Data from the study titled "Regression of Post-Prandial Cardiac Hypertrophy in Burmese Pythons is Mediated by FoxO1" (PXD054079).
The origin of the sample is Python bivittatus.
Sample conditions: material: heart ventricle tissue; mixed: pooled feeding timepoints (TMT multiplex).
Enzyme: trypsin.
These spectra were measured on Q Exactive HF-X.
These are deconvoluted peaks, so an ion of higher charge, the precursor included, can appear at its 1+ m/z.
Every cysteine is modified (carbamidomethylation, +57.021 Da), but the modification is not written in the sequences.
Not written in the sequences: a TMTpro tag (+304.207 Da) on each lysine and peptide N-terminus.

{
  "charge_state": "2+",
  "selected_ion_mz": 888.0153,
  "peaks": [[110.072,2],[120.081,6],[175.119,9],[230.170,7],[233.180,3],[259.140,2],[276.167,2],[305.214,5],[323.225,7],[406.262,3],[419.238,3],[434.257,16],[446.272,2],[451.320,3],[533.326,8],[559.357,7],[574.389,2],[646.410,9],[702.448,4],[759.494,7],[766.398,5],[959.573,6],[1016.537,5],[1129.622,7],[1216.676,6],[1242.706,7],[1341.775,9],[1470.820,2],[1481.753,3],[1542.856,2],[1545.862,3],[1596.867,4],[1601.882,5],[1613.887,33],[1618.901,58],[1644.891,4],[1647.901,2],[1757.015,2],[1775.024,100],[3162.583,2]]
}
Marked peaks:
mz,ion
175.119,y1+ +R
276.167,y2+ +T
446.272,y4+ +AV
559.357,y5+ +L
1016.537,y9+
1129.622,y10+ +L
1242.706,y11+ +L
1341.775,y12+ +V
434.257,b1+ +E
533.326,b2+ +V
646.410,b3+ +L
759.494,b4+ +L
959.573,b6+ +EA
1216.676,b8+ +QE
259.140,y2-NH3+
406.262,a1+
1775.024,p+
305.214,whole tag
Assignment: EVLLEAQELAVTR 0.99
Mods: only the fixed ones | Calculated monoisotopic mass: 1774.0161 Da | Precursor error: -0.0 ppm | Explained intensity: 56% | Cleavages seen: 9 of 12 | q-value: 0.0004 | From protein: Large ribosomal subunit protein uL22m (MRPL22, A0A9F2N373) | Residues: 119-131 | Species: Python bivittatus | Observed mass: 1774.016 Da | Stretches of unproven order: E5-A6, Q7-E8, A10-V11